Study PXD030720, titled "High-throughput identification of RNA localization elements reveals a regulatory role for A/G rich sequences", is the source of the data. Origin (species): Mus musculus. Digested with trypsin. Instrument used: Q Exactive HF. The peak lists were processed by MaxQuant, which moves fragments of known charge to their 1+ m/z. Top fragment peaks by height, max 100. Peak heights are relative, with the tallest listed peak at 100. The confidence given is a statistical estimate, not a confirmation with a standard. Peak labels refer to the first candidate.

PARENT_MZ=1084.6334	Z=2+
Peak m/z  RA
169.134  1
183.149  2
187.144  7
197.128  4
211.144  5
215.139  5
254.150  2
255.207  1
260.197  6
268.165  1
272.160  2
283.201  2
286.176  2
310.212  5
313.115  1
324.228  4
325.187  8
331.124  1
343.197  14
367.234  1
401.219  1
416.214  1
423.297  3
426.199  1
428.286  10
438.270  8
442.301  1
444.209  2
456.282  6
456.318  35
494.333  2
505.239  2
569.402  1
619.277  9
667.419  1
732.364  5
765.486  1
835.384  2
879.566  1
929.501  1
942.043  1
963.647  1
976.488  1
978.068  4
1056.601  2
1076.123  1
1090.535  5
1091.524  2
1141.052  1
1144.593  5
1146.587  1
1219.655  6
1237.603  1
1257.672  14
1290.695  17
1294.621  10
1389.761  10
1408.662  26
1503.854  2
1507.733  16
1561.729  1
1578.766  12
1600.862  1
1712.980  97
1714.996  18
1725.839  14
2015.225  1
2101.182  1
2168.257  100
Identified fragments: 260.197 y2 | 456.318 y4 | 569.402 y5 | 1056.601 y9 | 1219.655 y10 | 1290.695 y11 | 1389.761 y12 | 942.043 y17^2+ | 215.139 b2 | 286.176 b3 | 343.197 b4 | 456.282 b5 | 197.128 b2-H2O | 268.165 b3-H2O | 325.187 b4-H2O | 438.270 b5-H2O | 187.144 a2 | 428.286 a5 | 1076.123 p-NH3^2+ | 2168.257 p | 183.149 internal-LP-CO | 211.144 internal-LP | 310.212 internal-IPV | 324.228 internal-LPL | 423.297 internal-PLLV | 494.333 internal-PLLVA
Candidate peptides:
1. TLAGLPLLVAYKDDEIPVLK (0.99)
Modifications: none
Formula: C102H170N22O29
Monoisotopic mass: 2167.2504 Da
Backbone bonds with an ion: 11 of 19
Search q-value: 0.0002
Organism: Mus musculus
Observed mass: 2167.252 Da
Order taken from the database: T1-L2, P6-L8, K12-E15, P17-V18, L19-K20